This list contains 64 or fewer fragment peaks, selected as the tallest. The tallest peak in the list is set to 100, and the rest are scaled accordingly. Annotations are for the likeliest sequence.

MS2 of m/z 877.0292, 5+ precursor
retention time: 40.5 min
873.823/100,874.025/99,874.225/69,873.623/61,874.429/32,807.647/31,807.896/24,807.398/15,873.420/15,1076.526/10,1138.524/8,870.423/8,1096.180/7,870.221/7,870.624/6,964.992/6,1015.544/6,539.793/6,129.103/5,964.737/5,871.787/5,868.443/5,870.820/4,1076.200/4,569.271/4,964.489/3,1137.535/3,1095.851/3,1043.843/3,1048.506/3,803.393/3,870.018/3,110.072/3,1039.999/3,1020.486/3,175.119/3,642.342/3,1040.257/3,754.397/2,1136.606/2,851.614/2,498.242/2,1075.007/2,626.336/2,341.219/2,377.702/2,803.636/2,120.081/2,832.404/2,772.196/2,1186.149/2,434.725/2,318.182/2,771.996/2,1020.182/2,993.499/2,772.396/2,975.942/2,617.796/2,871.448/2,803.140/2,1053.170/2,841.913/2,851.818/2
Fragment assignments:
- y1 +R, 175.119
- y4 +EGH, 498.242
- y5 +K, 626.336
- y7 +GA, 754.397
- y7 2+, 377.702
- y8 +N, 868.443
- y8 2+, 434.725
- y10 2+ +PL, 539.793
- y17 3+, 642.342
- y27 3+, 1043.843
- y28 3+ +P, 1076.200
- y9-NH3, 964.489
- y19-NH3 2+, 1076.526
- b10-H2O, 1137.535
- b10-NH3, 1138.524
- b10-H2O 2+, 569.271
- b11-H2O 2+, 617.796
- parent-H2O 5+, 873.420
- parent-NH3 5+, 873.623
- Imm-H, 110.072
- Imm-F, 120.081
- parent-NH3 5+ M+1, 873.823
- parent-NH3 5+ M+2, 874.025
- parent-NH3 5+ M+3, 874.225
Top hit: QPGEDYKTVHPPLEEMDFVEDYARDLVEPLNGAKEGHR, probability 0.60
Neutral mass: 4380.110 Da

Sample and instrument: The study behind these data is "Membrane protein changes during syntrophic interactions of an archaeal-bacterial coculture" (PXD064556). The study's record names Nitratidesulfovibrio vulgaris str. Hildenborough and Methanococcus maripaludis S2. Recorded for this sample: treatment: monoculture; material: whole cells; medium: CCMA medium, anaerobic, 37 °C; time: stationary phase. The proteins underwent trypsin digestion. Precursors were fragmented using HCD; instrument: Orbitrap Exploris 480.